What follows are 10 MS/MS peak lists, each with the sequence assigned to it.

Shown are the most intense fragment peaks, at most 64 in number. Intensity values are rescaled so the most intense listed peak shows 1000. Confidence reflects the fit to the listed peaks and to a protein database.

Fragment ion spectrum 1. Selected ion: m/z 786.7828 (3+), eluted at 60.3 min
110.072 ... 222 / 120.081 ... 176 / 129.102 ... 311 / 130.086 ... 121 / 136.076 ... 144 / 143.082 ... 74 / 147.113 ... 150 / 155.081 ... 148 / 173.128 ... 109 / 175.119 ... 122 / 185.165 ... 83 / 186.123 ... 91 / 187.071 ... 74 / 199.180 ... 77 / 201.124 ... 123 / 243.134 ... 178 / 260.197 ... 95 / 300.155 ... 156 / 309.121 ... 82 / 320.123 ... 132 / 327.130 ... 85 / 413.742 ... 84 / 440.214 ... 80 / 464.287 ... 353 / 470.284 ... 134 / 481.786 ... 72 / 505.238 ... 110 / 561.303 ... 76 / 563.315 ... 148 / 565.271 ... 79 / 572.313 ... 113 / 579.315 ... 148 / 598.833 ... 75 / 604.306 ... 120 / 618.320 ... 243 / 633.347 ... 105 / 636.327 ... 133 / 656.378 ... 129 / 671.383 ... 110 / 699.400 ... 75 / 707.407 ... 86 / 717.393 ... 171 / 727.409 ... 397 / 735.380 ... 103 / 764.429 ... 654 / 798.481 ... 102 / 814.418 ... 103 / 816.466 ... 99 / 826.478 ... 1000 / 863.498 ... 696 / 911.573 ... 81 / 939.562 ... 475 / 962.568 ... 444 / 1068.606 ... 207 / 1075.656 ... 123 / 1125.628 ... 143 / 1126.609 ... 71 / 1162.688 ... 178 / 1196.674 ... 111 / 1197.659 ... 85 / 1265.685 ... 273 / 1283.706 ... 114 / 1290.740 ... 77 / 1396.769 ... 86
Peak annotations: b8 at 826.48, y8 at 863.50, y7 at 764.43, b9 at 939.56, y9 at 962.57, b7 at 727.41, y4 at 464.29, y1-18 at 129.10, b13-18 at 1265.69, b10 at 1068.61, internal-LE at 243.13, y11 at 1162.69, immonium F at 120.08, b3 at 300.16, y1 at 147.11, b11^2 at 563.32, y5 at 579.32, b11 at 1125.63, b9^2 at 470.28, internal-DGF at 320.12, b6 at 656.38, internal-SL at 201.12, y10 at 1075.66, y1-17 at 130.09, b13 at 1283.71, b12 at 1196.67, internal-SL-28 at 173.13, b13-18^2 at 633.35, a8 at 798.48, y16^2 at 816.47, y2 at 260.20, internal-GK at 186.12, y6 at 707.41, b14 at 1396.77, b8^2 at 413.74, a9 at 911.57, y13 at 1290.74, y5-18 at 561.30, b12^2 at 598.83, b2 at 187.07, y9^2 at 481.79
Interpretation: DALRSLAVLEGASLVVGKDGFIK (0.99)
Cleavages seen: 18 of 22

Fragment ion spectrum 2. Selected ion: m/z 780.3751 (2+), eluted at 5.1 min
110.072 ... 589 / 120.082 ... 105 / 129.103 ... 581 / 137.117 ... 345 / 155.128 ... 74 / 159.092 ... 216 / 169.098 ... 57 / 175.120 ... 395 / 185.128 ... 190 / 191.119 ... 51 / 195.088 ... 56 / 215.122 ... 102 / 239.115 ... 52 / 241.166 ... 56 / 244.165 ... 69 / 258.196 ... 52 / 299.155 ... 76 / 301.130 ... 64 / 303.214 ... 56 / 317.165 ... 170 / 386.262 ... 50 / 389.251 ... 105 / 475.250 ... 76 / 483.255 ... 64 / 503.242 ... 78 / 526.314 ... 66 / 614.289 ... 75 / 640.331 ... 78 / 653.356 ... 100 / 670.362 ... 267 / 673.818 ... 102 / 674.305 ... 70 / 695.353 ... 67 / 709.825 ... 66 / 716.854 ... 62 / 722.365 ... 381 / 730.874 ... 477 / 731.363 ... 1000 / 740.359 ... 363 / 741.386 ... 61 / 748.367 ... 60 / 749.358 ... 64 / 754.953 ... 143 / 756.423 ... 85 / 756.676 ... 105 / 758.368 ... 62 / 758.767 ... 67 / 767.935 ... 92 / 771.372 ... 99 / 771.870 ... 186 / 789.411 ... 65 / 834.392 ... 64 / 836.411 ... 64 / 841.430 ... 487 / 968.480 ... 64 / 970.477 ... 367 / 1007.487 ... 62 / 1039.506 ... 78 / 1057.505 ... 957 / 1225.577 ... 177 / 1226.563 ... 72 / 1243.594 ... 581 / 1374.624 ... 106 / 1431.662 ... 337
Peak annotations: y10 at 1057.51, immonium H at 110.07, y11 at 1243.59, y8 at 841.43, y1 at 175.12, y9 at 970.48, y13 at 1431.66, y6 at 670.36, immonium W at 159.09, p-17^2 at 771.87, y11-18 at 1225.58, b3 at 317.17, y12 at 1374.62, y3 at 389.25, p-18^2 at 771.37, y10-18 at 1039.51, b4 at 503.24, a4 at 475.25, b3-18 at 299.16, y11-17 at 1226.56, y4 at 526.31, b2-17 at 169.10, internal-HT at 239.12
Interpretation: KGMWSEGNGSHTIR (0.99)
Cleavages seen: 10 of 13

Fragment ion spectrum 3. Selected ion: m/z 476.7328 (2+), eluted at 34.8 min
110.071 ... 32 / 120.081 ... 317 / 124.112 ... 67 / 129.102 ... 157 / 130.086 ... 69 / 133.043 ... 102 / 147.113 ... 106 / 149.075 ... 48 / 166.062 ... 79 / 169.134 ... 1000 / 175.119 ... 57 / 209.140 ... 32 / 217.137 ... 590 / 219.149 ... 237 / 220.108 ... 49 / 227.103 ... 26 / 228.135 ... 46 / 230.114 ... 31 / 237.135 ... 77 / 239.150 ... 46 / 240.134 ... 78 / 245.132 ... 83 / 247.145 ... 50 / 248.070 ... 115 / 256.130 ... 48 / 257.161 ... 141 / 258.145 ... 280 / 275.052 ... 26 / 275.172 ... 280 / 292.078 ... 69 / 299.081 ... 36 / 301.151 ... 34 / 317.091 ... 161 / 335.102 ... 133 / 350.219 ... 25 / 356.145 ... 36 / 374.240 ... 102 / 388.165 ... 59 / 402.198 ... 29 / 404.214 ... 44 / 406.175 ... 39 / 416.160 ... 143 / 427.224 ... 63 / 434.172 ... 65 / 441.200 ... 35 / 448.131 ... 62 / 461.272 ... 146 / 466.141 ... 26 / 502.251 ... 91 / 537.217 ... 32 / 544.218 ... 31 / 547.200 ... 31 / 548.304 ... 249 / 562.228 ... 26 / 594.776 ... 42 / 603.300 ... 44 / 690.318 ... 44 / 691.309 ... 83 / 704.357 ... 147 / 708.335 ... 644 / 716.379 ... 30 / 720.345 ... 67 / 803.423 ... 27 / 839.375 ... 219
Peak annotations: y6 at 708.34, a2 at 217.14, y2-17 at 258.15, y2 at 275.17, y5 at 548.30, y7 at 839.38, internal-C(cam)SS-18 at 317.09, y1-18 at 129.10, y4 at 461.27, y2-18 at 257.16, internal-C(cam)SS at 335.10, y1 at 147.11, immonium C(cam) at 133.04, y3 at 374.24, b2 at 245.13, y6-17 at 691.31, y1-17 at 130.09, internal-C(cam)SSV at 434.17, y6-18 at 690.32, internal-SSVQ at 402.20, internal-MC(cam)SS at 466.14
Interpretation: LMC(cam)SSVQK (0.99)
Cleavages seen: 7 of 7

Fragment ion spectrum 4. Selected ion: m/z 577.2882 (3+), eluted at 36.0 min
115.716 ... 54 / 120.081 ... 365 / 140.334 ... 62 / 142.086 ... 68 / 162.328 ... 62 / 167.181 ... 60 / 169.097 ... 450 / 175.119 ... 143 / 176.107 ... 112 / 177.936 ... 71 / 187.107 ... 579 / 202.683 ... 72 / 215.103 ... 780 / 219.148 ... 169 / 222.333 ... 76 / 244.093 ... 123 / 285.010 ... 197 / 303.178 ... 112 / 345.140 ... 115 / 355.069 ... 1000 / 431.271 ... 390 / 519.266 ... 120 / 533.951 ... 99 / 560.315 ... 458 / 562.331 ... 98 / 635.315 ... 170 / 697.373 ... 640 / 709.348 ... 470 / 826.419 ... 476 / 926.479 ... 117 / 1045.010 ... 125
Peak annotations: b2 at 215.10, y5 at 697.37, a2 at 187.11, y6 at 826.42, y4 at 560.32, y3 at 431.27, immonium F at 120.08, y10^2 at 635.32, y1 at 175.12, internal-DQ at 244.09, internal-TDQ at 345.14, y2 at 303.18
Interpretation: VDVFTDQVEHEKQR (0.99)
Cleavages seen: 8 of 13

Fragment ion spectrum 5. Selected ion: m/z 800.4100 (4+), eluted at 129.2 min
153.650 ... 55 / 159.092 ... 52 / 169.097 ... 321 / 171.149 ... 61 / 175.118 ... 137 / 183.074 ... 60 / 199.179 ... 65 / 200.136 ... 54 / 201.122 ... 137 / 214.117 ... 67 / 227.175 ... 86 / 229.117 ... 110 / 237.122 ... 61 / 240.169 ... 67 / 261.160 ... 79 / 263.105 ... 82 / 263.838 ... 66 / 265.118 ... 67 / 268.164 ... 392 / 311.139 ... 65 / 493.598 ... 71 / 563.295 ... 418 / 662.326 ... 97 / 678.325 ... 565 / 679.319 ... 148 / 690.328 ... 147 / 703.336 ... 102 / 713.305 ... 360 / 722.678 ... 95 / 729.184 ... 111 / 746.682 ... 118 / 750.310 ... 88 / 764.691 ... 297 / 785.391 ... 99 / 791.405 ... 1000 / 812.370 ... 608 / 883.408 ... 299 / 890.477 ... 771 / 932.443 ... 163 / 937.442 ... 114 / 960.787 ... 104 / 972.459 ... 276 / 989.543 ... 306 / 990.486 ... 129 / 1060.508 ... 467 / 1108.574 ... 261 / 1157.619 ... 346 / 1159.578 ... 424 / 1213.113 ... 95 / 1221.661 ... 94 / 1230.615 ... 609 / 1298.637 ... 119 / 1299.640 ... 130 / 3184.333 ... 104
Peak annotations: y7 at 791.41, y8 at 890.48, b10 at 1230.62, y6 at 678.33, b8 at 1060.51, b9 at 1159.58, y5 at 563.30, internal-VAP at 268.16, y11 at 1157.62, internal-AP at 169.10, y9 at 989.54, b7 at 932.44, b5 at 690.33, y1 at 175.12, internal-ID-28 at 201.12, internal-ID at 229.12, b6-18 at 785.39, a5 at 662.33, internal-LL at 227.18, internal-LL-28 at 199.18
Interpretation: (ac)-AYYHLLEQVAPKGDEEGVPAVVIDMSGLR (0.90)
Cleavages seen: 12 of 28

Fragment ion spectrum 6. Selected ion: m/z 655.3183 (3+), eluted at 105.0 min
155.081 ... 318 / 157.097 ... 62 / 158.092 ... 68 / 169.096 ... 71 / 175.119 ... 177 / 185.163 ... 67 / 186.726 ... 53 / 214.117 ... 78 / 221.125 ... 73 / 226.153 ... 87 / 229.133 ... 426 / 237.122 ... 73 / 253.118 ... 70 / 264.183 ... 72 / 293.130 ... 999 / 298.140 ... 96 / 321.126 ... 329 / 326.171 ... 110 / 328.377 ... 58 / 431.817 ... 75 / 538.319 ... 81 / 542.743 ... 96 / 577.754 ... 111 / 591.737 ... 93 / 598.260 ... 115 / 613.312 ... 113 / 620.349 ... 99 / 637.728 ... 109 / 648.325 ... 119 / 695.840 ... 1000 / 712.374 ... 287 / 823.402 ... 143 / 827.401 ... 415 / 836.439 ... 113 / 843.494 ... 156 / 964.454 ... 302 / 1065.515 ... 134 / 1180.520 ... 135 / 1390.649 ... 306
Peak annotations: y11^2 at 695.84, a2 at 293.13, y6 at 827.40, b2 at 321.13, internal-PG at 155.08, y11 at 1390.65, y7 at 964.45, y5 at 712.37, y1 at 175.12, y9 at 1180.52, y8 at 1065.52, y4 at 613.31, internal-PLD at 326.17, y1-17 at 158.09, internal-GV at 157.10
Interpretation: (ac)-MFPGVPLDTHDVFQYR (0.99)
Cleavages seen: 9 of 15

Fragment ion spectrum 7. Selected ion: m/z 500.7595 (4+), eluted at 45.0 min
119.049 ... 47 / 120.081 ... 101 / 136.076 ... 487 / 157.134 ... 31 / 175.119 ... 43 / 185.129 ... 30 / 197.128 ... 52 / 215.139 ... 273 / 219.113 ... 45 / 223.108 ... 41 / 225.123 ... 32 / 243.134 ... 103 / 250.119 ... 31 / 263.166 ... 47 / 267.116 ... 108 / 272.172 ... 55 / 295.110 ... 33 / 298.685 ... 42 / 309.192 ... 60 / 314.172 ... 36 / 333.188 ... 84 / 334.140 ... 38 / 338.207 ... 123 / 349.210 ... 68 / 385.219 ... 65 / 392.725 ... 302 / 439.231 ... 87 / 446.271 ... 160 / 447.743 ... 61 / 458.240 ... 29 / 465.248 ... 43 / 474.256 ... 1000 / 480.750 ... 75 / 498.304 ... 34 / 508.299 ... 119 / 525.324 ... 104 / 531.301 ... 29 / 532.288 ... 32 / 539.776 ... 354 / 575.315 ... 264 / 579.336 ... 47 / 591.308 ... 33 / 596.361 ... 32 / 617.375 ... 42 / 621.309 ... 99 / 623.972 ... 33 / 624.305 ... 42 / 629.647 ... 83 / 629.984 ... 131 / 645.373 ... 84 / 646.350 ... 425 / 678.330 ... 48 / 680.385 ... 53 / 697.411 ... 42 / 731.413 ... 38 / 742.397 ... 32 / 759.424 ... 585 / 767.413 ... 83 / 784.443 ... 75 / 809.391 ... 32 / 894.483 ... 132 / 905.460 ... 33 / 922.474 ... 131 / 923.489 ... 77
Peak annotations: y8^2 at 474.26, immonium Y at 136.08, y9^2 at 539.78, y7^2 at 392.73, a7 at 894.48, b7 at 922.47, y15^3 iso1 at 629.98, y4-17 at 508.30, internal-YM-28 at 267.12, y4 at 525.32, immonium F at 120.08, y10^2 at 621.31, b5 at 645.37, y15^3 at 629.65, y7-17 at 767.41, y7 at 784.44, y6^2 at 349.21, b3 at 385.22, y2 at 272.17, y6-17 at 680.39, y11^2 at 678.33, y4^2 at 263.17, y5-17 at 579.34, y8-18^2 at 465.25, y1 at 175.12, a5 at 617.38, y5^2 at 298.69, y6 at 697.41, b4 at 498.30, internal-YM at 295.11, y14^3 at 591.31, b7-17 at 905.46, internal-DRLF at 532.29, y5 at 596.36, internal-RLFN at 531.30
Interpretation: IDRLFNYMYSTAPRPR (0.99)
Cleavages seen: 14 of 15

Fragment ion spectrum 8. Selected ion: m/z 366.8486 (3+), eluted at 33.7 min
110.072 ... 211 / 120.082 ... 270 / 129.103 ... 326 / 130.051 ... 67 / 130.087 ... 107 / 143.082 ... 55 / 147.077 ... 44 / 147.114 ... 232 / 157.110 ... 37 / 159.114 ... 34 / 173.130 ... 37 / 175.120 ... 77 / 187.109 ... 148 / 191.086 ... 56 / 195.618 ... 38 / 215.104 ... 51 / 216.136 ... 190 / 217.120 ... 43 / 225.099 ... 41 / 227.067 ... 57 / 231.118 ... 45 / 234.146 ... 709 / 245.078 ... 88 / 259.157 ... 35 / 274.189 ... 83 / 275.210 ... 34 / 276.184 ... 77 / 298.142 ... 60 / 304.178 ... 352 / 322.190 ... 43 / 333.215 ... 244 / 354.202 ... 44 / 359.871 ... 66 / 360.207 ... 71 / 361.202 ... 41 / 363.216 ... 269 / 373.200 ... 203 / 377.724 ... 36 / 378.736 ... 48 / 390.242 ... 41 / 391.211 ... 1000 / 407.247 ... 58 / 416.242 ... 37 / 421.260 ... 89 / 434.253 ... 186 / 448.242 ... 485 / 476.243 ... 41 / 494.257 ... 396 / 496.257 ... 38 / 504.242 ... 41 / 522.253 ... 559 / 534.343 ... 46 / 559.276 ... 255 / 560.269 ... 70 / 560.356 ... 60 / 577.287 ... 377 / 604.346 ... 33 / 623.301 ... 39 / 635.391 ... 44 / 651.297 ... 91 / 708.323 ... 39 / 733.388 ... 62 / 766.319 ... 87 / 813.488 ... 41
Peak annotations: b3 at 391.21, y2 at 234.15, b4 at 522.25, y4 at 448.24, a4 at 494.26, y5 at 577.29, b2 at 304.18, y1-18 at 129.10, immonium F at 120.08, a3 at 363.22, y5-18 at 559.28, y3 at 333.22, y1 at 147.11, b3-18 at 373.20, y2-18 at 216.14, internal-VS at 187.11, y1-17 at 130.09, b5 at 651.30, internal-ED at 245.08, b6 at 766.32, a2 at 276.18, internal-ED-18 at 227.07, internal-DV at 215.10, y2-17 at 217.12, b4-18 at 504.24, a5 at 623.30, y6 at 708.32, internal-VS-28 at 159.11
Interpretation: RFSMEDVSK (0.99)
Cleavages seen: 7 of 8

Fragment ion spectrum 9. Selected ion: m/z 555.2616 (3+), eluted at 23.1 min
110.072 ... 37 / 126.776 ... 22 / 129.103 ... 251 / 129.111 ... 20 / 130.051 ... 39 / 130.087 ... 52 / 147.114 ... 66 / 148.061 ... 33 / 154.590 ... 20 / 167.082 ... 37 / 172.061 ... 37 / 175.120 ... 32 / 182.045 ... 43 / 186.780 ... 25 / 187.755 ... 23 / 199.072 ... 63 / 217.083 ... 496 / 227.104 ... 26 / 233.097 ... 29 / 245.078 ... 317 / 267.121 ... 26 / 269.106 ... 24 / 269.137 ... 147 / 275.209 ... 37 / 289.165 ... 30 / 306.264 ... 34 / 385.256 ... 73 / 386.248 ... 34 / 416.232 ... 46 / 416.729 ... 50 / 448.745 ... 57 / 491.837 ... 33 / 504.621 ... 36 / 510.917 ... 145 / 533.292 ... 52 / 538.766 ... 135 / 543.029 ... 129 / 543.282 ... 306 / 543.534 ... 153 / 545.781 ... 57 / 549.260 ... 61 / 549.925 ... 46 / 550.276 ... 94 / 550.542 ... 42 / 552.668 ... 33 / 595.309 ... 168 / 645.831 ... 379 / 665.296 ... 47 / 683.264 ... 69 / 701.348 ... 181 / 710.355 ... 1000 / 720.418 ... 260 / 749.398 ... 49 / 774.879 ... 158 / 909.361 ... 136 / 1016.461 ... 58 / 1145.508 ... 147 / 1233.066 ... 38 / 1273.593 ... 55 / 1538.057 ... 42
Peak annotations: y11^2 at 710.36, a2 at 217.08, y10^2 at 645.83, b2 at 245.08, y1-18 at 129.10, y11-18^2 at 701.35, y9^2 at 595.31, y12^2 at 774.88, y8^2 at 538.77, y1 at 147.11, p-18^3 at 549.26, y1-17 at 130.09, y4 at 533.29, y2 at 275.21
Interpretation: N(deam)EETLREEEEEKK (0.99)
Cleavages seen: 8 of 12

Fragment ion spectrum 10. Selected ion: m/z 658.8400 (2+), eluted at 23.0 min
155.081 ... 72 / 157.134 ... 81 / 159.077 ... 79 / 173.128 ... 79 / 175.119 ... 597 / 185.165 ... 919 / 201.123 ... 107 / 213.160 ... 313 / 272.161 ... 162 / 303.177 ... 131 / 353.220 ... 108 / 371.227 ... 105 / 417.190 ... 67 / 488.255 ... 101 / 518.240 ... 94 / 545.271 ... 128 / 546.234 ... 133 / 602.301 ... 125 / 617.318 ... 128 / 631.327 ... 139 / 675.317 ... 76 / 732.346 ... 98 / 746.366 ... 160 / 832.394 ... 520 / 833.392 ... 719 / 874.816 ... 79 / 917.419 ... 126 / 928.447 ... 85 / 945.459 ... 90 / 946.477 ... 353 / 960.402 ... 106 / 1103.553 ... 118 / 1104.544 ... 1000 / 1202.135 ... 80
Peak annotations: a2 at 185.17, y7 iso1 at 833.39, y1 at 175.12, y7 at 832.39, b2 at 213.16, internal-ISA at 272.16, y2 at 303.18, y10 at 1103.55, b4-18 at 353.22, internal-IS at 201.12, b4 at 371.23, y4 at 488.26, y8 at 945.46, y8-17 at 928.45, internal-IS-28 at 173.13, internal-SA at 159.08
Interpretation: VISALSEQANQR as its M+1 isotope (0.90)
Cleavages seen: 6 of 11

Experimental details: Sample origin: Homo sapiens. Protein cleavage by trypsin. Fragmentation | HCD.